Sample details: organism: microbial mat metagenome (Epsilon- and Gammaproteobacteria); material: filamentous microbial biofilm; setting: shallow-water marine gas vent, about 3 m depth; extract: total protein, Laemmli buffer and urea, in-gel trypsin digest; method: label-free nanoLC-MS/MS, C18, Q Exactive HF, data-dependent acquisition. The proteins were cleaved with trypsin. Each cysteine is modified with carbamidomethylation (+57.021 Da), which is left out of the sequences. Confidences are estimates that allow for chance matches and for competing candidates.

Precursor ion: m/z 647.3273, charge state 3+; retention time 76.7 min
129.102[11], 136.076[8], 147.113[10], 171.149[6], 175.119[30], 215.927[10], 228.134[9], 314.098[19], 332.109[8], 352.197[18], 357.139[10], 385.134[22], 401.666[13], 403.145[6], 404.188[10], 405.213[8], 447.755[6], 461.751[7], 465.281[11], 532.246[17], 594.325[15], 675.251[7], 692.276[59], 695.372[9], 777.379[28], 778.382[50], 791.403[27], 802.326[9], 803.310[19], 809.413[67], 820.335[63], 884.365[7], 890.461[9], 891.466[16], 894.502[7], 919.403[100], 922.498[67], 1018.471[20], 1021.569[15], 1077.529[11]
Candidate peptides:
1. LTHIETNIVVQCQNDR - tentative
2. ITHIETNIVVQCQNDR - tentative
Precursor neutral mass: 1938.960 Da
Marked peaks for the leading candidate:
- y1, 175.119
- internal NI, 228.134
- b3, 352.197
- y6-H2O++, 401.666
- y3, 404.188
- b7++, 405.213
- b8++, 461.751
- b4, 465.281
- y4, 532.246
- b5, 594.325
- y5-NH3, 675.251
- y5, 692.276
- b6, 695.372
- b7-H2O, 791.403
- y6-H2O, 802.326
- y6-NH3, 803.310
- b7, 809.413
- y6, 820.335
- a8, 894.502
- y7, 919.403
- b8, 922.498
- y8, 1018.471
- b9, 1021.569
Apparently also in the isolation window: ESDAIMQEELK, charge 2, m/z 646.81; its peaks: y1 147.113, b3 332.109, b4 403.145, y6 777.379, y7 890.461